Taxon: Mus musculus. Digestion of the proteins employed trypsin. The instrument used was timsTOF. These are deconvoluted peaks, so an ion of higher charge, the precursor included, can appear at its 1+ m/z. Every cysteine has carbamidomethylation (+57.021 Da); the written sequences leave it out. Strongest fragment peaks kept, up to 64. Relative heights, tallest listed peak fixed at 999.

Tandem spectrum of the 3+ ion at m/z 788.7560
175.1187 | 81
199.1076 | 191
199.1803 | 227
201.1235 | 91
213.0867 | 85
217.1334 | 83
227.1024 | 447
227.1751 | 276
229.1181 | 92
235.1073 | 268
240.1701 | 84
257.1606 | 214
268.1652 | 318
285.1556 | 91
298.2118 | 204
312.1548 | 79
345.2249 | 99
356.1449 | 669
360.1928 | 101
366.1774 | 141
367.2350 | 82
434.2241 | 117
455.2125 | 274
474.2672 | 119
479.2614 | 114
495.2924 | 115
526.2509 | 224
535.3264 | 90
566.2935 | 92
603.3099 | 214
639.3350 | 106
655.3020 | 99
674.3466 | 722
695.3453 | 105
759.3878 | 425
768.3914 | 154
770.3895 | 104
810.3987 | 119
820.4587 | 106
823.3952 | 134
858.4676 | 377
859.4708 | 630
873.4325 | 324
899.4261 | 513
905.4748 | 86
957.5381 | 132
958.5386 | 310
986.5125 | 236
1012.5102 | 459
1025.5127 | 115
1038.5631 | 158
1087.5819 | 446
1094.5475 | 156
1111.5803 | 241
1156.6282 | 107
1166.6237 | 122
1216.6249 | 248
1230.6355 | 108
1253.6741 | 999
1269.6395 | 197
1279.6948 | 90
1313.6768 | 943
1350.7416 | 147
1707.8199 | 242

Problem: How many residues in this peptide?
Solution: The peptide is 22 residues long.

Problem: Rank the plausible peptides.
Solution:
1. IDHLSFGELVPGIINPLDGTEK (prob. 99%)

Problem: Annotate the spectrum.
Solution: y(4) 434.2241 | y(7) 759.3878 | y(8) 873.4325 | y(9) 986.5125 | y(11) 1156.6282 | y(12) 1253.6741 | b(2) 229.1181 | b(3) 366.1774 | b(4) 479.2614 | b(5) 566.2935 | b(7) 770.3895 | b(8) 899.4261 | b(9) 1012.5102 | b(10) 1111.5803 | b(6)-H2O 695.3453 | a(2) 201.1235 | int. PGI 268.1652 | int. LVPG 367.2350 | int. PGIIN 495.2924

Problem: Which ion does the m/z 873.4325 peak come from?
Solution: You are looking at y(8) at m/z 873.4325, which corresponds to the last 8 residues (NPLDGTEK), charge 1+.

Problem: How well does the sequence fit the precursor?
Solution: The theoretical m/z is 788.7530, which gives an error of +3.8 ppm.

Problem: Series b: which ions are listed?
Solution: b2, b3, b4, b5, b7, b8, b9 and b10.